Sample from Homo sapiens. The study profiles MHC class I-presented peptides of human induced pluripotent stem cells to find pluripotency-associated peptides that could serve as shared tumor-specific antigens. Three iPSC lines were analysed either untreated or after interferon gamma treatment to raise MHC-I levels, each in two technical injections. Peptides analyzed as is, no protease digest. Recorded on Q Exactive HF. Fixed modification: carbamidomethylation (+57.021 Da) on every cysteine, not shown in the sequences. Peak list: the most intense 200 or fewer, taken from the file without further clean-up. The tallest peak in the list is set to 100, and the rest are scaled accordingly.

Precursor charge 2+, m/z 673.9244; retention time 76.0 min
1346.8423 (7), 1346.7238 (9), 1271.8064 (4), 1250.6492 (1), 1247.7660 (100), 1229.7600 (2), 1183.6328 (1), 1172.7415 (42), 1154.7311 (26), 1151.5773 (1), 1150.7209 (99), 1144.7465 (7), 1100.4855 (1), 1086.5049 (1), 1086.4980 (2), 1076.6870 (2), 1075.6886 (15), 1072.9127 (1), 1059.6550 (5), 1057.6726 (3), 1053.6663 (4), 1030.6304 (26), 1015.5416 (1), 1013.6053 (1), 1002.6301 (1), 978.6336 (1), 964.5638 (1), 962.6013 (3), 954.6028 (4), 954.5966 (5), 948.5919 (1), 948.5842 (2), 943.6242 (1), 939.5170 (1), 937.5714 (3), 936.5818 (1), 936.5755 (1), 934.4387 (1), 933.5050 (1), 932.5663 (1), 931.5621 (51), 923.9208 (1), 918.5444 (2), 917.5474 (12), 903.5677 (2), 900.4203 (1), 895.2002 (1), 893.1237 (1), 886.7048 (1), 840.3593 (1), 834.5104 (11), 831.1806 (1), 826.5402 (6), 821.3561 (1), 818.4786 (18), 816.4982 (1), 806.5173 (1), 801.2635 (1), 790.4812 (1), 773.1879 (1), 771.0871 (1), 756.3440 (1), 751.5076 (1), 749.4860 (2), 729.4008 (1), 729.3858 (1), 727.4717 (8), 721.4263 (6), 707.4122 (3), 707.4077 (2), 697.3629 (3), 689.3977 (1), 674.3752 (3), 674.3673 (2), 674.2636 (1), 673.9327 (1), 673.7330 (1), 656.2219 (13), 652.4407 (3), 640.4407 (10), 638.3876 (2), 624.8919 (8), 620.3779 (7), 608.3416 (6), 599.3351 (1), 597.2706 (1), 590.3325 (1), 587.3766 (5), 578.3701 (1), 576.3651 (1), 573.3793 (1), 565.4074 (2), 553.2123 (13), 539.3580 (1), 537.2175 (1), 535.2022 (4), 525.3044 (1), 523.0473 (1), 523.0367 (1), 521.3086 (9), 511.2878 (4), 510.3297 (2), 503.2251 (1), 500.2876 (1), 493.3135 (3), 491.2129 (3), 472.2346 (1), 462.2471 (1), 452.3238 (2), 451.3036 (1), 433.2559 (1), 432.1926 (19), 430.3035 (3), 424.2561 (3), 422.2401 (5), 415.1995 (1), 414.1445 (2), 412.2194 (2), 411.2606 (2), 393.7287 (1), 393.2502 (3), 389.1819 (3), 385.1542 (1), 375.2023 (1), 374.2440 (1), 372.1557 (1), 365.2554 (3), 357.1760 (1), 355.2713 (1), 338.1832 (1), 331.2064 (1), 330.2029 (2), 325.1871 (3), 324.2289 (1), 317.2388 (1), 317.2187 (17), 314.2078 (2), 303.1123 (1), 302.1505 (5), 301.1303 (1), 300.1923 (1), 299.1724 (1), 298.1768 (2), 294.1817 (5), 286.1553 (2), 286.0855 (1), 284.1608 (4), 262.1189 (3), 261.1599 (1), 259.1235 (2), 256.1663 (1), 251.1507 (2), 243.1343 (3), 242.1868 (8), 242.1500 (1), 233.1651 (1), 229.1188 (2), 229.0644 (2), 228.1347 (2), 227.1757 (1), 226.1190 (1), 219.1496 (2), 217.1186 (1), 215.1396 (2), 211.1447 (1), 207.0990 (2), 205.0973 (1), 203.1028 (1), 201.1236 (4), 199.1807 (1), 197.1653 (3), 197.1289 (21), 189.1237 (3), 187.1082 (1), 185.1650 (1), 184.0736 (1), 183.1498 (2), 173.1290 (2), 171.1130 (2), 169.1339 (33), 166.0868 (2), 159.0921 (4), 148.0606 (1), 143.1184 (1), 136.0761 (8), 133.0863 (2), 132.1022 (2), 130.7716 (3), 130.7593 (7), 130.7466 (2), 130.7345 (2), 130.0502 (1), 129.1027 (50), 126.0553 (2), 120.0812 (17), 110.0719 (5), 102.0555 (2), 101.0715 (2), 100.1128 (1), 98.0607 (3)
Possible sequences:
- VPPVQVSPLIKLG (confident)
Modified residues: none
Elemental formula: C64H111N15O16
Calculated mass: 1345.8333 Da
Precursor mass error: +0.7 ppm
Explained intensity: 48%
Bond coverage: 11 of 12
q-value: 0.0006
Protein's organism: Homo sapiens
Annotated peaks: 101.0715: Q immonium, 169.1339: a2, 171.1130: y2-H2O, 183.1498: int(PL-CO), 187.1082: int(VS), 189.1237: y2, 197.1289: b2, 199.1807: int(LI-CO), 211.1447: int(PL), 227.1757: int(LI), 228.1347: int(VQ), 242.1868: int(IK), 284.1608: int(VSP), 294.1817: b3, 298.1768: int(SPL), 300.1923: y3-NH3, 317.2187: y3, 324.2289: int(PLI), 325.1871: int(PVQ), 355.2713: int(LIK), 365.2554: a4, 393.2502: b4, 411.2606: int(SPLI), 412.2194: int(QVSP), 422.2401: int(PPVQ), 424.2561: int(PVQV), 430.3035: y4, 452.3238: int(PLIK), 493.3135: a5, 511.2878: int(PVQVS), 521.3086: b5, 565.4074: int(PLIKL), 608.3416: int(PPVQVS), 620.3779: b6, 640.4407: y6, 689.3977: b7-H2O, 707.4122: b7, 727.4717: y7, 826.5402: y8, 917.5474: b9, 918.5444: b9 iso1, 936.5818: y9-H2O, 937.5714: y9-NH3, 954.5966: y9, 1002.6301: a10, 1013.6053: b10-NH3, 1030.6304: b10, 1053.6663: y10, 1150.7209: y11, 1229.7600: y12-H2O, 1247.7660: y12, 1271.8064: b12, 1346.8423: precursor